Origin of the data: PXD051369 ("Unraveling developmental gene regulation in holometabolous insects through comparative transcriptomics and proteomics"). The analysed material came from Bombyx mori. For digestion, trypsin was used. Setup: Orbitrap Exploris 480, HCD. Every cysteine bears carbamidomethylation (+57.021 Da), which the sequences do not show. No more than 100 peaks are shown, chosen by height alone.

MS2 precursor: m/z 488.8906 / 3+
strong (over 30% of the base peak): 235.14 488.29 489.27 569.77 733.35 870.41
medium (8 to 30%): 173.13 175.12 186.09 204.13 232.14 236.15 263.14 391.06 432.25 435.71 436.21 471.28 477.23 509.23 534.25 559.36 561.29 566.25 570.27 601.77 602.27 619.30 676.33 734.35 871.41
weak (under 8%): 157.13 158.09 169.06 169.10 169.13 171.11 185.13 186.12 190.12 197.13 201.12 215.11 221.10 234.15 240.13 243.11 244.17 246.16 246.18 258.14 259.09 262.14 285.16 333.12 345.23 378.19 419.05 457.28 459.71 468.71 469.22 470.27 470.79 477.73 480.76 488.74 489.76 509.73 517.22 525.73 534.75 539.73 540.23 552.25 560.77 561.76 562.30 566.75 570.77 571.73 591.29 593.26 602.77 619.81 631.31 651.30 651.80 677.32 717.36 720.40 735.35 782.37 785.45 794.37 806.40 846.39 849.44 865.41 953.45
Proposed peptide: YVANM(+15.99)HGDESIGR 99%
Modified residues: oxidation on M5
Chemical formula: C60H93N19O22S
Error: +2.5 ppm
Backbone bonds with an ion: 11 of 12
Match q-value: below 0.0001
Neutral mass: 1463.650 Da
Residues the ladder does not order: D8-E9
Explained peaks: y1 +R (175.12), y2 +G (232.14), y3 +I (345.23), y4 +S (432.25), y6 +DE (676.33), y7 +G (733.35), y8 +H (870.41), y8++ (435.71), y9++ +M(+15.99) (509.23), y10++ +N (566.25), y11++ +A (601.77), y12++ +V (651.30), b2 +YV (263.14), y1-NH3 (158.09), y2-NH3 (215.11), y9-CH4SO (953.45), y9-CH4SO++ (477.23), y10-CH4SO++ (534.25), y11-CH4SO++ (569.77), y11-NH3++ (593.26), y12-CH4SO++ (619.30), a2 (235.14), internal VA (171.11), internal SI-CO (173.13), internal AN (186.09), internal SI (201.12), internal SIG-H2O (240.13), internal SIG (258.14), internal VAN (285.16), internal ANM(+15.99) (333.12), a2 isotope (236.15), y8++ isotope (436.21), y9-CH4SO++ isotope (477.73), y9++ isotope (509.73), y10-CH4SO++ isotope (534.75), y10++ isotope (566.75), y11-CH4SO++ isotope (570.27), y11-CH4SO++ 2nd isotope (570.77), y11++ isotope (602.27), y11++ 2nd isotope (602.77), y12-CH4SO++ isotope (619.81), y12++ isotope (651.80), y7 isotope (734.35), y7 2nd isotope (735.35), y8 isotope (871.41)